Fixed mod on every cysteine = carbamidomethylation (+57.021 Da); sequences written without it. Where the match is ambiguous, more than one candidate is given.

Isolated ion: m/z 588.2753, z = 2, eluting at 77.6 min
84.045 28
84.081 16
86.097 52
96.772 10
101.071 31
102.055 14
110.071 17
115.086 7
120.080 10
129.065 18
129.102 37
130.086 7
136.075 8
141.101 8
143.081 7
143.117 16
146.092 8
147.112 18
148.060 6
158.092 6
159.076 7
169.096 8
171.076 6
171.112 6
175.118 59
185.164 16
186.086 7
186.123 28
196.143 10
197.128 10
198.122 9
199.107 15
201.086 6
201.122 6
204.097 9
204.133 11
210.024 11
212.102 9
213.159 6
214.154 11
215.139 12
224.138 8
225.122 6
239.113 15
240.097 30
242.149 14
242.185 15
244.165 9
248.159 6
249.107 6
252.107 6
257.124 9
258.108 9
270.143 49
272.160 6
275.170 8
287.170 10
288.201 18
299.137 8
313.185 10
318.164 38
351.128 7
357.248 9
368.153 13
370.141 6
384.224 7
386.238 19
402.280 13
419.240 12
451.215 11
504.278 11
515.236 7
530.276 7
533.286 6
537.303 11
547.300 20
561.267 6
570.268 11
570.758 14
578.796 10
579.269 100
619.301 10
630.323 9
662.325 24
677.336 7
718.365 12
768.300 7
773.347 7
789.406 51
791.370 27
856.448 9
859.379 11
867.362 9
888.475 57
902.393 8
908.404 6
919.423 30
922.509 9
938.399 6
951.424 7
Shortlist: {"QQQEDQMLR": "99%"}
Modified residues: none
Calculated monoisotopic mass: 1174.5401 Da
Mass error: -3.4 ppm
Explained intensity: 36%
Bond coverage: 7 of 8
Measured neutral mass: 1174.536 Da
Residues whose order the peaks leave open: none
Identified fragments:
- precursor-H2O(2+), 579.269
- y(1), 175.118
- immonium L/I, 86.097
- a(1), 101.071
- b(2)-NH3, 240.097
- y(7), 919.423
- immonium E-H2O, 84.045
- y(6), 791.370
- y(5), 662.325
- y(4), 547.300
- y(2), 288.201
- b(2)-H2O, 239.113
- immonium E, 102.055
- b(3)-NH3, 368.153
- y(3), 419.240
- y(7)-H2O(2+), 451.215
- b(2), 257.124
- y(7)-NH3, 902.393
- y(4)-NH3, 530.276
- y(8)-H2O(2+), 515.236
- y(6)-H2O, 773.347
- y(1)-NH3, 158.092

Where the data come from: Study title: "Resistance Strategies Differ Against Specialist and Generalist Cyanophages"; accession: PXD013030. Conditions of this sample: organism: Synechococcus; treatment: cyanophage infection. Protease used: trypsin. Peptides were fragmented with HCD and the spectra were recorded on Q Exactive.